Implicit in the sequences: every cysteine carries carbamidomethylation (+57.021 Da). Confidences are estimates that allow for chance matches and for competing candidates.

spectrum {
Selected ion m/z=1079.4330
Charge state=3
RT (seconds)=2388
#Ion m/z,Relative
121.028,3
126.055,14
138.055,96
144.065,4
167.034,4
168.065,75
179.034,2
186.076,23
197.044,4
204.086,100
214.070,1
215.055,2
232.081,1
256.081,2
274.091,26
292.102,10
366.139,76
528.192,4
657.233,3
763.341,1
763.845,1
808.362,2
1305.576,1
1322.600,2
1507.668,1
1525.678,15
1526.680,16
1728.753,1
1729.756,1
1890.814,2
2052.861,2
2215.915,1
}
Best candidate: no reliable match

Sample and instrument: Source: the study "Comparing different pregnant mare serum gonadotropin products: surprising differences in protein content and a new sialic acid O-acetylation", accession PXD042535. Organism of origin: Equus caballus. The study compares the protein composition and the site-specific N-glycosylation of four commercial pregnant mare serum gonadotropin (equine chorionic gonadotropin) products by proteomics. Each product is one run, analysed for protein identification and glycopeptides. Recorded for this sample: material: pregnant mare serum gonadotropin product; product: company D. The protease used was trypsin. Mass spectrometer used: Q Exactive.